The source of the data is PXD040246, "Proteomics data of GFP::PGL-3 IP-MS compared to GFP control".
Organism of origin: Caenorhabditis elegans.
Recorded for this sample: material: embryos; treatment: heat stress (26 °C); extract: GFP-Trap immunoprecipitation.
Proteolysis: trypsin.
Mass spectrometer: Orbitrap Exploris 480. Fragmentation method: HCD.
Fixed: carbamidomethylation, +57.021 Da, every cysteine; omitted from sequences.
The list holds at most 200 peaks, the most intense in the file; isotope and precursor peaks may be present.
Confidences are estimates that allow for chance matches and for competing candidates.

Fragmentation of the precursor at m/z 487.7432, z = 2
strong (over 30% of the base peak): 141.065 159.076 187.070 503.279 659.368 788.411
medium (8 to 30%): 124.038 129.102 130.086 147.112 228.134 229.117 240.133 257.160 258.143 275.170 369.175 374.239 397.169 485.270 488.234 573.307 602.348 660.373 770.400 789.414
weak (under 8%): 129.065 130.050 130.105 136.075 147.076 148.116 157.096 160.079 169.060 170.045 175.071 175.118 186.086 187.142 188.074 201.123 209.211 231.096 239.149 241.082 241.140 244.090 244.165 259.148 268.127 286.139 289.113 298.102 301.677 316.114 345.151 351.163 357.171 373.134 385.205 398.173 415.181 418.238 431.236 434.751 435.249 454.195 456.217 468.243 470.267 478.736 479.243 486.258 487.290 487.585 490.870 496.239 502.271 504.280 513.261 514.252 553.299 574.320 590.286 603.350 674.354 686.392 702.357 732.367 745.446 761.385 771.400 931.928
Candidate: GEEGVEVQK [99%]
Modified residues: none
Calculated mass: 973.4716 Da
Mass error: +0.2 ppm
Intensity explained: 69%
Bond coverage: 7 of 8
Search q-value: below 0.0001
Species: Caenorhabditis elegans
Order not shown by the fragments: G1-E2
Fragment assignments: 159.076 = a2, 187.070 = b2, 659.368 = y6, 788.411 = y7, 503.279 = y4, 129.102 = y1-H2O, 275.170 = y2, 147.112 = y1, 258.143 = y2-NH3, 789.414 = y7 isotope, 770.400 = y7-H2O, 374.239 = y3, 660.373 = y6 isotope, 257.160 = y2-H2O, 130.086 = y1-NH3, 485.270 = y4-H2O, 229.117 = VE internal, 602.348 = y5, 228.134 = VQ internal, 201.123 = VE-CO internal, 771.400 = y7-H2O isotope, 286.139 = EGV internal, 415.181 = EEGV internal, 504.280 = y4 isotope, 188.074 = b2 isotope, 298.102 = b3-H2O, 268.127 = EGV-H2O internal, 316.114 = b3, 169.060 = b2-H2O, 157.096 = GV internal, 603.350 = y5 isotope, 385.205 = GVEV internal, 160.079 = a2 isotope, 373.134 = b4, 130.105 = y1-H2O isotope, 148.116 = y1 isotope, 301.677 = y5++, 259.148 = y2-NH3 isotope, 478.736 = precursor-H2O++, 454.195 = b5-H2O